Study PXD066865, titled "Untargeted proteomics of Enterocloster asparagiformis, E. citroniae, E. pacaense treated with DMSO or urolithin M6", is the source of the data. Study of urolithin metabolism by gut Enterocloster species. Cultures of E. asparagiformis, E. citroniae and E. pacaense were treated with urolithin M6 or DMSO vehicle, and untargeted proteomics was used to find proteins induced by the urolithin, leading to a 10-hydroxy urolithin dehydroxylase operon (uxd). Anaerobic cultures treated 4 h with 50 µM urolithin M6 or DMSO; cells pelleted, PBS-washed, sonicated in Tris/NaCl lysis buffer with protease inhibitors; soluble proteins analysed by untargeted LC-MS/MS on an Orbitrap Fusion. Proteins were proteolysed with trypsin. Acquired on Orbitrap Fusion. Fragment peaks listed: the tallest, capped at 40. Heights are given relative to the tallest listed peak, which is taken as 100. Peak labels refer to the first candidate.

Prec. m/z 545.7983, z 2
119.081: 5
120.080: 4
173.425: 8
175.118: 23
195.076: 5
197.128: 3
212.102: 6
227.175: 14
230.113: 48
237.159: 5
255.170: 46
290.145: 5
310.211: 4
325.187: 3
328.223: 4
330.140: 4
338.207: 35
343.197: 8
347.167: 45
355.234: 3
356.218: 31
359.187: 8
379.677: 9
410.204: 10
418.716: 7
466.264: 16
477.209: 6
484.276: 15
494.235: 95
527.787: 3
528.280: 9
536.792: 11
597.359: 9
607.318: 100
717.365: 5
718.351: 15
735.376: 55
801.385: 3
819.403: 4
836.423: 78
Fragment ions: 607.318 -> y(5), 494.235 -> y(4), 836.423 -> y(7), 735.376 -> y(6), 230.113 -> internal TQ, 255.170 -> b(2), 347.167 -> y(3), 338.207 -> b(3)-H2O, 356.218 -> b(3), 175.118 -> y(1), 466.264 -> b(4)-H2O, 484.276 -> b(4), 718.351 -> y(6)-NH3, 227.175 -> a(2), 536.792 -> precursor-H2O++, 410.204 -> y(7)-NH3++, 597.359 -> b(5), 343.197 -> internal ITQ, 359.187 -> y(6)-H2O++, 418.716 -> y(7)++, 477.209 -> y(4)-NH3, 212.102 -> internal TQ-H2O, 717.365 -> y(6)-H2O, 237.159 -> b(2)-H2O, 290.145 -> y(2), 330.140 -> y(3)-NH3, 120.080 -> imm F, 328.223 -> a(3), 819.403 -> y(7)-NH3, 325.187 -> internal ITQ-H2O
Peptide candidates:
#1 (fo)-LITQLFGDR: fairly high, 90%
Molecular formula: C49H79N13O15
Backbone bonds with an ion: 7 of 8
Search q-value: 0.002
Observed mass: 1089.582 Da